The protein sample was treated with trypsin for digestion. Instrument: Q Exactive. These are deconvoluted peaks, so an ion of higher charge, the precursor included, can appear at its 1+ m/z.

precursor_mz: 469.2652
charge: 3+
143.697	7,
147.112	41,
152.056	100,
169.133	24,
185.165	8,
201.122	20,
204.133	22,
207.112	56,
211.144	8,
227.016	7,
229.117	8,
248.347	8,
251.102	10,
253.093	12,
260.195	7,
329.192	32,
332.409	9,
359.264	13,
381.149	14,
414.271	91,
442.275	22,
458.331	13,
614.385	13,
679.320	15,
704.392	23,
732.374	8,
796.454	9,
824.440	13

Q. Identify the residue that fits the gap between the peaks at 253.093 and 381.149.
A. Observed difference: 128.056. Matching residue: glutamine (Q). Residue mass: 128.059.

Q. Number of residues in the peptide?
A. Residue count: 13.

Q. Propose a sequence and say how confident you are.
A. HDQIGQISIPLGK
Certainty: secure, 99%
Other contenders: none close

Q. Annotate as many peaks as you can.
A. y(4) (414.27); y(1) (147.11); y(2) (204.13); b(6) (679.32); b(3) (381.15); y(6) (614.39); b(2) (253.09)

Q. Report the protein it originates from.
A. C2 domain-containing protein (snt-3, Q965S5), residues 111 to 123.

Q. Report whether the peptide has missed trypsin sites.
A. Zero missed sites.

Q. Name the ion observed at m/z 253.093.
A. The signal at m/z 253.093 is annotated b(2): the first 2 residues (HD), charge 1+.

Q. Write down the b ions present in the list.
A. b2, b3 and b6.